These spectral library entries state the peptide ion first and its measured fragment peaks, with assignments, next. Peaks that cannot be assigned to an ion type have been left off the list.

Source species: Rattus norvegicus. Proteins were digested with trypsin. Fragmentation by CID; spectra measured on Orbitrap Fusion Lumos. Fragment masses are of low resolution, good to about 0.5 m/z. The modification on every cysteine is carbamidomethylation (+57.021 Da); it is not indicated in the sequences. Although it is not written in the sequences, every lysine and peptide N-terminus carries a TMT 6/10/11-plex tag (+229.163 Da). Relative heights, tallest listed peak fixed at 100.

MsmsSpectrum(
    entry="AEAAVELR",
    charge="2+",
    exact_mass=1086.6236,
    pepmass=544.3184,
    mz_values=[800.4,288.2,535.3,671.4,572.3,516.2,658.4,913.5,430.2,501.3,787.4,271.1,175.1,301.2,587.3,772.4,659.3,473.3],
    intensity_values=[100,64,36,19,11,11,9,9,9,7,6,6,6,5,5,4,3,3],
    assignment=["b6","y2","parent-H2O++","b5","b4","y4","y6","b7","b2","b3","y7","y2-NH3","y1","b1","y5","a6","y6 isotope","a3"]
)
Reliability: 99%

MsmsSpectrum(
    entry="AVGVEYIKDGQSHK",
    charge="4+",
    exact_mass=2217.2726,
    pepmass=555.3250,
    mz_values=[717.4,393.2,376.2,685.5,810.2,600.3,513.3,629.5,300.8,660.0,853.5,457.3,745.8,257.2,848.5,686.4,844.6,767.5,528.4,458.2],
    intensity_values=[100,63,33,30,27,21,21,21,20,18,18,15,14,14,13,10,9,9,8,6],
    assignment=["b9++","y5++","y1","b5","b11++","y3","y2","y7++","y3++","b8++","b12++","b3","b10++","y2++","b6","b5 isotope","b12-H2O++","y9++","a4","b3 isotope"]
)
Reliability: 99%

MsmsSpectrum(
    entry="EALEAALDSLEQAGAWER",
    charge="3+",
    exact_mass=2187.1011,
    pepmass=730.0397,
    mz_values=[786.2,618.3,814.6,849.9,943.3,612.8,490.3,686.5,689.3,561.3,817.3,946.5,619.2,622.1,464.5,304.2,927.5,690.3,947.5,1042.6,631.3,929.4],
    intensity_values=[100,40,34,28,26,23,21,19,16,16,14,12,10,10,8,8,7,7,6,5,5,5],
    assignment=["b13++","y5","b14++ or b6","b15++","b16++","b10-H2O++","y3","b11++","y6","y4","y7","y8","y5 isotope","b10++","b7++","y2","b7","y6 isotope","y8 isotope","b8","y11++","y8-NH3"]
)
Reliability: 99%

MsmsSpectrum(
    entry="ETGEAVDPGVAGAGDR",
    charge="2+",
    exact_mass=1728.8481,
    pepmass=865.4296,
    mz_values=[799.4,931.4,816.5,646.3,817.4,717.3,359.2,914.4,782.4,781.4,1085.5,647.3,783.3,1086.5,1184.6,546.2],
    intensity_values=[100,97,8,6,4,4,3,3,3,2,2,1,1,1,1,1],
    assignment=["y9","b7","b6","b4","b6 isotope","b5","b1","y10","y9-NH3","y9-H2O","b9","b4 isotope","y9-NH3 isotope","b9 isotope","b10","y6"]
)
Reliability: 99%

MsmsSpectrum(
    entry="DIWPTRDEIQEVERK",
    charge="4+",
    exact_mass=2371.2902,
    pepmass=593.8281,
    mz_values=[677.0,807.1,380.9,688.1,644.4,565.9,345.2,678.6,499.9,376.3,458.3,266.8,645.4,630.4,921.0,733.5],
    intensity_values=[100,62,50,36,31,29,23,19,18,17,14,13,13,12,11,8],
    assignment=["y14+++","b11++","y4++","y9++","b3","y7++","b1","b9++","b6++","y1","b2","y2++","b3 isotope","y8++","b13++","b10-H2O++"]
)
Reliability: 99%